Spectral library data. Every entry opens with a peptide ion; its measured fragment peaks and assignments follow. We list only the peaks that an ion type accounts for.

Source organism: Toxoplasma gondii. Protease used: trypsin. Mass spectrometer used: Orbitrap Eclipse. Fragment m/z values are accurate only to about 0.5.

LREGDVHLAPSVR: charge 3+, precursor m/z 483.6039
110.1  88% <imm. H>
175.1  47% <y1>
242.3  15% <a2>
361.3  22% <y3>
390.3  45% <y7++>
404.5  85% <b7++>
440.1  31% <y8++>
458.3  49% <y4>
459.4  18% <y4 isotope>
460.7  30% <b8++>
525.8  34% <y10++>
529.3  92% <y5>
530.4  24% <y5 isotope>
571.3  100% <b5>
642.4  67% <y6>
643.4  29% <y6 isotope>
670.4  63% <b6>
671.4  36% <b6 isotope>
807.5  17% <b7>
Reliability: firm, 99%